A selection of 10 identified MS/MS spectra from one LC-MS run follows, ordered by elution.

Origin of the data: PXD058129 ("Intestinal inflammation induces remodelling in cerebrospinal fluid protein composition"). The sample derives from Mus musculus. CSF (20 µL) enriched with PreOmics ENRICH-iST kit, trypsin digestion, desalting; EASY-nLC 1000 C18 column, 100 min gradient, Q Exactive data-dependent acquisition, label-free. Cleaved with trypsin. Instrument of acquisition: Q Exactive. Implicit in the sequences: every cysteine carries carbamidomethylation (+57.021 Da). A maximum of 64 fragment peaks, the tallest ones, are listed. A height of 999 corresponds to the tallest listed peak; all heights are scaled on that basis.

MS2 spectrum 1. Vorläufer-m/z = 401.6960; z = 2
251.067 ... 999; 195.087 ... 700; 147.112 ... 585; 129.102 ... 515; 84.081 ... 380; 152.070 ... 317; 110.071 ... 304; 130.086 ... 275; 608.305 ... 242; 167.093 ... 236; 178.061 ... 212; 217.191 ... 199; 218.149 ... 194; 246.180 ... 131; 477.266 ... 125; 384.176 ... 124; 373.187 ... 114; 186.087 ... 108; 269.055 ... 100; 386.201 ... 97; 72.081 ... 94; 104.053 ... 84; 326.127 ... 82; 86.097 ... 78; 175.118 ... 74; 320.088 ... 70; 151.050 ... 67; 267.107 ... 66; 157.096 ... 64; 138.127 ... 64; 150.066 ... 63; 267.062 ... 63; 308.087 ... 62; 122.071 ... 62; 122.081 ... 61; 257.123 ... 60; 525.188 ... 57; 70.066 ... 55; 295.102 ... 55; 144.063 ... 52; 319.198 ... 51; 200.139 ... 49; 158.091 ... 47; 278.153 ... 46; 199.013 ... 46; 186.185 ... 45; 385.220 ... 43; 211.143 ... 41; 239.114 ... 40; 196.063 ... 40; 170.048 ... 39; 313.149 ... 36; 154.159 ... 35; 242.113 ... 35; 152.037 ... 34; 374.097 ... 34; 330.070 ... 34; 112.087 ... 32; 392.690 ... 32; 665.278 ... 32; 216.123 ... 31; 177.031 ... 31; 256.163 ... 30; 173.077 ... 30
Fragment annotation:
- imm(K-NH3), 84.081
- imm(M), 104.053
- imm(H), 110.071
- y1-H2O, 129.102
- y1-NH3, 130.086
- y1, 147.112
- a2, 167.093
- b2, 195.087
- y2-H2O, 200.139
- y2, 218.149
- y3, 319.198
- b3, 326.127
- y7^2+, 373.187
- prec-H2O^2+, 392.690
- y5, 477.266
- y6, 608.305
Interpretation: GHMSATAK
Est. probability: 99%

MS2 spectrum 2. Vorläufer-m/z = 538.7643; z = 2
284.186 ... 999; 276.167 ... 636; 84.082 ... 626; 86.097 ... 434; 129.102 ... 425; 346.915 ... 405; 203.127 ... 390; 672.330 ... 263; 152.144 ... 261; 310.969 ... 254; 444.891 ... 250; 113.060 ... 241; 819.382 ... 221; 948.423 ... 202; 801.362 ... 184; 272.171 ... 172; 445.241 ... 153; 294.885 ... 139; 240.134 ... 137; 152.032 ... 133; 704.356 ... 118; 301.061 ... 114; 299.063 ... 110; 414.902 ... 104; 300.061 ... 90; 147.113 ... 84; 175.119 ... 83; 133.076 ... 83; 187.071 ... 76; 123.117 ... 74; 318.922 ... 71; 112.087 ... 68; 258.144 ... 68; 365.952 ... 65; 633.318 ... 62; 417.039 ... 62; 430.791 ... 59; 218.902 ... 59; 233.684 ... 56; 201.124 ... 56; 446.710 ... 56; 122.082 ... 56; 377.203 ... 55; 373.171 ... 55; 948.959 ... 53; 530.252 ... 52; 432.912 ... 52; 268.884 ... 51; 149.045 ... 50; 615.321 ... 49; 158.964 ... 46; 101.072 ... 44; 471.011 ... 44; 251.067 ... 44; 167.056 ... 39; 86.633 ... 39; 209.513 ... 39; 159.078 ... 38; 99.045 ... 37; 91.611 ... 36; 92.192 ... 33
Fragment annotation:
- imm(K-NH3), 84.082
- imm(L/I), 86.097
- imm(R-NH3), 112.087
- y1, 175.119
- b2-H2O, 240.134
- b2, 258.144
- y2, 276.167
- b3, 373.171
- prec-NH3^2+, 530.252
- y5, 633.318
- y6, 704.356
- b7, 801.362
- y7, 819.382
- y8, 948.423
Interpretation: KEDALEDTR
Est. probability: 99%

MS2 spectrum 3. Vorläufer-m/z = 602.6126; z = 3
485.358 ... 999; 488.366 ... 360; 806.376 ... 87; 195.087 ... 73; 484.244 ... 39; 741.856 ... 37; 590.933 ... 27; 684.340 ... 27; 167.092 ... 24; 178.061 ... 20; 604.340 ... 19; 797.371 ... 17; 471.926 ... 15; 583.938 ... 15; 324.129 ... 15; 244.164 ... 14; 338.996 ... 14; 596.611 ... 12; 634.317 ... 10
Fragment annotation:
- a2, 167.092
- b2, 195.087
- b3, 324.129
- y8^2+, 484.244
- prec-H2O^3+, 596.611
- y12^2+, 684.340
- y13^2+, 741.856
- y14-H2O^2+, 797.371
- y14^2+, 806.376
Interpretation: GHEDTIADQEANRHGR
Est. probability: 90%

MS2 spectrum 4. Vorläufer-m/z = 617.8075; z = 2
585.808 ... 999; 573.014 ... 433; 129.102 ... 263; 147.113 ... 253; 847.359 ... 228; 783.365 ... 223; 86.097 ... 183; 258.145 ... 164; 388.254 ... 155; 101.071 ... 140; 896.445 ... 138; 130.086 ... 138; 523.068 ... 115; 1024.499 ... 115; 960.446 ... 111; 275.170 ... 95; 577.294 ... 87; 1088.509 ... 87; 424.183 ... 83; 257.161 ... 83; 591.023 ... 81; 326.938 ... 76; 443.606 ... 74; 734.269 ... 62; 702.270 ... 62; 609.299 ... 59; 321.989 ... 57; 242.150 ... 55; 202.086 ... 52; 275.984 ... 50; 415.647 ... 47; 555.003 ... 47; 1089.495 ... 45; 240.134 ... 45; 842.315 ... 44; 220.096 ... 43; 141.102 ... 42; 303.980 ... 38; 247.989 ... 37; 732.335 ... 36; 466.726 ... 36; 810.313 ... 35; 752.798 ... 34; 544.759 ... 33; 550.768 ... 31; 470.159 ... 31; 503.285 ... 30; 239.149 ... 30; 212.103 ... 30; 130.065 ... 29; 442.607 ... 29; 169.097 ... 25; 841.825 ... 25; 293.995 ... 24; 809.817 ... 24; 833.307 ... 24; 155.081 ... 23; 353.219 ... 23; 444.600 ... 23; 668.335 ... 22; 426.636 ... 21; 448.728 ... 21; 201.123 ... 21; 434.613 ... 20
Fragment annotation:
- imm(L/I), 86.097
- imm(Q), 101.071
- y1-H2O, 129.102
- y1-NH3, 130.086
- y1, 147.113
- y2-H2O, 257.161
- y2-NH3, 258.145
- y2, 275.170
- y3, 388.254
- b7^2+, 424.183
- y4, 503.285
- b9^2+, 544.759
- prec-CH4SO^2+, 585.808
- prec-NH3^2+, 609.299
- b6-CH4SO, 668.335
- b6, 732.335
- b7-CH4SO, 783.365
- b7, 847.359
- b8-CH4SO, 896.445
- b8, 960.446
- b9-CH4SO, 1024.499
- b9, 1088.509
Interpretation: LM(+15.99)RDAEDLQK
Est. probability: 90%

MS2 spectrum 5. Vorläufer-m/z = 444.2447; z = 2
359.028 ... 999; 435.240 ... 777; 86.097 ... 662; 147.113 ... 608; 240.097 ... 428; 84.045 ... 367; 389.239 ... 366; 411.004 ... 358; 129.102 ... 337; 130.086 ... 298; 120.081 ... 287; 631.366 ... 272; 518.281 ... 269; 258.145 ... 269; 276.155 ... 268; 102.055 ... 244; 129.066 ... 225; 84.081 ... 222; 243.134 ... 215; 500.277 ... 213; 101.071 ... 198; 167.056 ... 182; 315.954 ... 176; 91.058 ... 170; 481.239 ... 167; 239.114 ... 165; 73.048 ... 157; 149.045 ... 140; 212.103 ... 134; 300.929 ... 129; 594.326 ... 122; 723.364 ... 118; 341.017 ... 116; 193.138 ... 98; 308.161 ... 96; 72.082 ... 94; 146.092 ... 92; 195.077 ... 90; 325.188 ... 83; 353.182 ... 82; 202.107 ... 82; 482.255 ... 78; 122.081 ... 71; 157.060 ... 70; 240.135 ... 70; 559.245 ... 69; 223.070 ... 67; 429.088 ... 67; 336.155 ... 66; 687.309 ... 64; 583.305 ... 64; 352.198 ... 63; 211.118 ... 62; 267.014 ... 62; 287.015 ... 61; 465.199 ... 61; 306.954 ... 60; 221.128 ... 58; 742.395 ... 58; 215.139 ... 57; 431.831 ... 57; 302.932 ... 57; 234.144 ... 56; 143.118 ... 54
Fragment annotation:
- imm(E-H2O), 84.045
- imm(K-NH3), 84.081
- imm(L/I), 86.097
- a1, 101.071
- imm(E), 102.055
- y1-H2O, 129.102
- y1-NH3, 130.086
- y1, 147.113
- internal LE-CO, 215.139
- b2-H2O, 239.114
- b2-NH3, 240.097
- internal LE, 243.134
- y2-H2O, 258.145
- y2, 276.155
- b3-H2O, 352.198
- b3-NH3, 353.182
- y3, 389.239
- prec-H2O^2+, 435.240
- b4-H2O, 481.239
- y4, 518.281
- b5-H2O, 594.326
- y5, 631.366
- b6-H2O, 723.364
- y6-NH3, 742.395
Interpretation: QQLELEK
Est. probability: 99%

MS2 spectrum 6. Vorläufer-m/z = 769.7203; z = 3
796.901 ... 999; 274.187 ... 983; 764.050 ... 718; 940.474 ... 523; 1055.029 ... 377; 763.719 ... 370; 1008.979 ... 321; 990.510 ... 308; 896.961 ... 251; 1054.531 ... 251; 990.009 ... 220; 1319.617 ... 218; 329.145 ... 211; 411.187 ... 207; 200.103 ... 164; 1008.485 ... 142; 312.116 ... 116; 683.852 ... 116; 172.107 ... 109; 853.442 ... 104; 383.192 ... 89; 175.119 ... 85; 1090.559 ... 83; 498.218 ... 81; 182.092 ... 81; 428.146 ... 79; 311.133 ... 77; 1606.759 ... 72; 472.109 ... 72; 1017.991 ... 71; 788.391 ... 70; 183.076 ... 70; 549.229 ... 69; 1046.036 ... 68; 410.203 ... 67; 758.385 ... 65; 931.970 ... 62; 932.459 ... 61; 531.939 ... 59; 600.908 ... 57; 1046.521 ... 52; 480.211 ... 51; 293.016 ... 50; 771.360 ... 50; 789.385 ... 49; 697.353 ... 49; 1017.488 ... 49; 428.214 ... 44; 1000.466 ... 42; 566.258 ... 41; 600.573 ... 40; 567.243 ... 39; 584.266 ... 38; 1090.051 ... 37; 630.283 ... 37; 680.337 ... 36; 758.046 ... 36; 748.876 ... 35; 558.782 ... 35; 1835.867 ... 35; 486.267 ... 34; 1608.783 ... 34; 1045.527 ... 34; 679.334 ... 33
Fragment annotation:
- a2, 172.107
- y1, 175.119
- b2-H2O, 182.092
- b2-NH3, 183.076
- b2, 200.103
- y2, 274.187
- b3-H2O, 311.133
- b3-NH3, 312.116
- b3, 329.145
- b4-H2O, 410.203
- b4-NH3, 411.187
- b4, 428.214
- y4, 486.267
- b5-NH3, 498.218
- y9^2+, 558.782
- b6-H2O, 584.266
- y11^2+, 683.852
- b7-H2O, 697.353
- prec-H2O^3+, 763.719
- prec-NH3^3+, 764.050
- y13-NH3^2+, 788.391
- y13^2+, 796.901
- y14^2+, 853.442
- y15^2+, 896.961
- y16-NH3^2+, 931.970
- y16^2+, 940.474
- y17^2+, 990.009
- y17^2+ M+1, 990.510
- b18-H2O^2+, 1008.485
- b18-NH3^2+, 1008.979
- b18^2+, 1017.488
- b18^2+ M+1, 1017.991
- y18-H2O^2+, 1045.527
- y18-H2O^2+ M+1, 1046.036
- y18^2+, 1054.531
- y18^2+ M+1, 1055.029
- y19^2+, 1090.051
- y19^2+ M+1, 1090.559
Interpretation: QAEVSSIPEHLTNCVRPDVR
Est. probability: 99%

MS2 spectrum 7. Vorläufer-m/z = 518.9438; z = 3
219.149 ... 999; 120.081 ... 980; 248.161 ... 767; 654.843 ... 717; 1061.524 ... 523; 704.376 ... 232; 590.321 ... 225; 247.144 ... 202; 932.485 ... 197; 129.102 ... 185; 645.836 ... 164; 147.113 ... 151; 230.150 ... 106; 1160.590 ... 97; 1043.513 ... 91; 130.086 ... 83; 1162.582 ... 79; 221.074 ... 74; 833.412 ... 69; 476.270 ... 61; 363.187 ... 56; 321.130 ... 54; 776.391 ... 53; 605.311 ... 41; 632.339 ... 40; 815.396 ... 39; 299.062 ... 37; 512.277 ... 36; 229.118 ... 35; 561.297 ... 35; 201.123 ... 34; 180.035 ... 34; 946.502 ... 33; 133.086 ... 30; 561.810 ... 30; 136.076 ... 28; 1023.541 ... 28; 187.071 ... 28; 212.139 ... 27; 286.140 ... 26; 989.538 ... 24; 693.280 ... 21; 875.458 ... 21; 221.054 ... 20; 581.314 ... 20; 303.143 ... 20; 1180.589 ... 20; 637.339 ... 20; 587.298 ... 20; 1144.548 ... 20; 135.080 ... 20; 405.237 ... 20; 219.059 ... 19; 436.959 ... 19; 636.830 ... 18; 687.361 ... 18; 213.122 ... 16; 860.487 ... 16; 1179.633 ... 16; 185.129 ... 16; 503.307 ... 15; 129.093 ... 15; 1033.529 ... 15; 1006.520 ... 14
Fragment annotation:
- imm(F), 120.081
- y1-H2O, 129.102
- y1-NH3, 130.086
- imm(Y), 136.076
- y1, 147.113
- internal EG, 187.071
- internal VE-CO, 201.123
- a2, 219.149
- internal VE, 229.118
- y2-H2O, 230.150
- b2, 247.144
- y2, 248.161
- internal VEG, 286.140
- y3, 363.187
- y4, 476.270
- y8^2+, 512.277
- y9^2+, 561.810
- y10-H2O^2+, 581.314
- y5-H2O, 587.298
- y10^2+, 590.321
- y5, 605.311
- y11-H2O^2+, 645.836
- y11^2+, 654.843
- y6-NH3, 687.361
- y6, 704.376
- y7, 860.487
- y8-NH3, 1006.520
- y8, 1023.541
- y10, 1179.633
Interpretation: FVEGVYRVELDTK
Est. probability: 99%

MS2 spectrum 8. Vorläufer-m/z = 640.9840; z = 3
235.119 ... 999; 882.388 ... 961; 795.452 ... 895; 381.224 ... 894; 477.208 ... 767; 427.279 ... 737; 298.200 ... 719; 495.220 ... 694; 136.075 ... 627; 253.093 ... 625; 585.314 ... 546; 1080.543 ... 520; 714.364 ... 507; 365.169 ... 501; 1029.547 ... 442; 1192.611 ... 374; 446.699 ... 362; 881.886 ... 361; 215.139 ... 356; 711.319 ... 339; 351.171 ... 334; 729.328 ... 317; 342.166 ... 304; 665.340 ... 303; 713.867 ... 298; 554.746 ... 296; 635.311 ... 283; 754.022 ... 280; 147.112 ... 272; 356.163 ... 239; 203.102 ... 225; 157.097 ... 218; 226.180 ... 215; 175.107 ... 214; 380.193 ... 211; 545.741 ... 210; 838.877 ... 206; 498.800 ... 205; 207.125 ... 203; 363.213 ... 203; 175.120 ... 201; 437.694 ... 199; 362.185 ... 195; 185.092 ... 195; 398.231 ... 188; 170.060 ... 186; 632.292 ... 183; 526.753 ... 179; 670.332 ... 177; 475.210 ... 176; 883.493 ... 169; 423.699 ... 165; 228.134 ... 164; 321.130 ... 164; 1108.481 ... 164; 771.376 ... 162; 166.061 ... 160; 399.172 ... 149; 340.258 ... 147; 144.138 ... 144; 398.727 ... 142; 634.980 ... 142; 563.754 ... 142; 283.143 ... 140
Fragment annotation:
- imm(Y), 136.075
- y1, 147.112
- internal SP-CO, 157.097
- internal SP, 185.092
- internal PH-CO, 207.125
- a2, 215.139
- internal PH, 235.119
- internal HD, 253.093
- b6-H2O^2+, 356.163
- b3-H2O, 362.185
- y3-H2O, 363.213
- b6^2+, 365.169
- b3, 380.193
- y3, 381.224
- y7^2+, 398.231
- b7-H2O^2+, 437.694
- b7^2+, 446.699
- b4-H2O, 477.208
- b4, 495.220
- b9-H2O^2+, 554.746
- b9^2+, 563.754
- y5, 585.314
- prec-H2O^3+, 634.980
- prec-NH3^3+, 635.311
- y11^2+, 665.340
- b6-H2O, 711.319
- y12^2+, 713.867
- y12^2+ M+1, 714.364
- b6, 729.328
- y13^2+, 771.376
- y7, 795.452
- y9, 1029.547
- b9-H2O, 1108.481
- y10, 1192.611
Interpretation: ELHDPHYFSPIGFPHK
Est. probability: 99%

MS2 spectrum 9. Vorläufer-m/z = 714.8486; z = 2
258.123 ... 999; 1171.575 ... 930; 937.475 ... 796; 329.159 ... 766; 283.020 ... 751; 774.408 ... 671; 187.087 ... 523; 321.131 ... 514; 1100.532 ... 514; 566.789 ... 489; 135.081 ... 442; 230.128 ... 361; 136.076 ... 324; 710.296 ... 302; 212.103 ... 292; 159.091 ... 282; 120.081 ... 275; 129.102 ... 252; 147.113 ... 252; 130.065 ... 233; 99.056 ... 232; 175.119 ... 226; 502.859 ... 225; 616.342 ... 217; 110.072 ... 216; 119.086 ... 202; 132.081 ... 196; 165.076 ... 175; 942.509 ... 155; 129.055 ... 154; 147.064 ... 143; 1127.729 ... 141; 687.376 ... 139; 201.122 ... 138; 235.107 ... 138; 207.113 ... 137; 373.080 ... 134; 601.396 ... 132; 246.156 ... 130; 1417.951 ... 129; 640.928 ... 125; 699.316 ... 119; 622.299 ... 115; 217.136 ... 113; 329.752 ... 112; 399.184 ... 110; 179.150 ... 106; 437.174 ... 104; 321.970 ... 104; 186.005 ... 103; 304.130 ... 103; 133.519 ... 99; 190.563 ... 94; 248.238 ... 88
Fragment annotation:
- imm(Y), 136.076
- imm(W), 159.091
- y1, 175.119
- internal AY-CO, 207.113
- a2, 230.128
- internal AY, 235.107
- b2, 258.123
- b3, 329.159
- y5, 616.342
- y6, 687.376
- y7, 774.408
- y8, 937.475
- y9, 1100.532
- y10, 1171.575
Interpretation: AWAYYSAVNVER
Est. probability: 99%

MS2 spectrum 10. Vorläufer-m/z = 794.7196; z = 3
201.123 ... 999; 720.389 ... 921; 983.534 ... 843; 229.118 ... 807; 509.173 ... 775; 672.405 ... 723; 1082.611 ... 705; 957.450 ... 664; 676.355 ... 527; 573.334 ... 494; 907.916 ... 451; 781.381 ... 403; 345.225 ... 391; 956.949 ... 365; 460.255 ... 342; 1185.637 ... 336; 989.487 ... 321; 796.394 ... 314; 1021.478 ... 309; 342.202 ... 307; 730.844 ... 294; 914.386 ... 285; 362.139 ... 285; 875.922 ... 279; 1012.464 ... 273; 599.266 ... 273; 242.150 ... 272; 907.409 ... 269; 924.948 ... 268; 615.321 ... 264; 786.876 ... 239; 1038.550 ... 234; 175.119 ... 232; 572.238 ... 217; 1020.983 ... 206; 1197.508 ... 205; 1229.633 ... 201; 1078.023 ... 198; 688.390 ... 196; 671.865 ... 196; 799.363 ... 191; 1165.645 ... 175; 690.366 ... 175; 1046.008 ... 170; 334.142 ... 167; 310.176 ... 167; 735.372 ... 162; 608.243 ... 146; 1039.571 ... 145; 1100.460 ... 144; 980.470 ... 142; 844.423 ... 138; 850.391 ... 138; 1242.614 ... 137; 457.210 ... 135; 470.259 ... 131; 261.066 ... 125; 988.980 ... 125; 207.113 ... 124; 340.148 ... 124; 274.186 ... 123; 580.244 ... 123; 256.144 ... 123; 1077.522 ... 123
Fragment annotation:
- a2, 201.123
- b2, 229.118
- y2, 310.176
- b3, 342.202
- y3, 457.210
- b4, 470.259
- y4, 572.238
- y9^2+, 599.266
- y6, 799.363
- y7-CH4SO, 850.391
- y14^2+, 907.409
- y14^2+ M+1, 907.916
- y7, 914.386
- y15-CH4SO^2+, 924.948
- y15^2+, 956.949
- y15^2+ M+1, 957.450
- y16-CH4SO^2+, 988.980
- y16-NH3^2+, 1012.464
- y16^2+, 1020.983
- y16^2+ M+1, 1021.478
- b9, 1038.550
- y17^2+, 1077.522
- y17^2+ M+1, 1078.023
- y8, 1100.460
- b10, 1185.637
- y9, 1197.508
Interpretation: DLLQVSRPEFPWDNIDM(+15.99)YK
Est. probability: 99%